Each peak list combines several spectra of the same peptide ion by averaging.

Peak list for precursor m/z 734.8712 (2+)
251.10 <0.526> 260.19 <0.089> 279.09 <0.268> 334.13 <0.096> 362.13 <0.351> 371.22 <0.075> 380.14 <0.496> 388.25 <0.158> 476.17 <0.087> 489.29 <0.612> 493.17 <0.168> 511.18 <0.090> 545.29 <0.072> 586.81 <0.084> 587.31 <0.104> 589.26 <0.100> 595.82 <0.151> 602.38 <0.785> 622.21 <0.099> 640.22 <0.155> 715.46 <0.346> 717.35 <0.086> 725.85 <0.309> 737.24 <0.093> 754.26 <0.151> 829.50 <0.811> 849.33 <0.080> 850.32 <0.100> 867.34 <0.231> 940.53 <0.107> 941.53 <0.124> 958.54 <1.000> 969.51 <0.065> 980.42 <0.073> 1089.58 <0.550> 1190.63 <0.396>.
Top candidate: DYTMENILTQLK (prob. 99%)
Mods: none | Elemental formula: C64H105N15O22S | Theoretical neutral mass: 1467.7279 Da
Ion assignments: a(2) = 251.10; y(2) = 260.19; b(2) = 279.09; b(3)-H2O = 362.13; y(3)-NH3 = 371.22; b(3) = 380.14; y(3) = 388.25; internal TMEN = 476.17; y(4) = 489.29; b(4)-H2O = 493.17; b(4) = 511.18; y(9)(2+) = 545.29; y(10)-H2O(2+) = 586.81; y(10)-H2O(2+) M+1 = 587.31; y(10)(2+) = 595.82; y(5) = 602.38; b(5)-H2O = 622.21; b(5) = 640.22; y(6) = 715.46; precursor-H2O(2+) = 725.85; b(6)-NH3 = 737.24; b(6) = 754.26; y(7) = 829.50; b(7)-H2O = 849.33; b(7)-NH3 = 850.32; b(7) = 867.34; y(8)-H2O = 940.53; y(8)-H2O M+1 = 941.53; y(8) = 958.54; b(8) = 980.42; y(9) = 1089.58; y(10) = 1190.63

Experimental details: Organism(s): Zea mays. The fragments were produced by CID.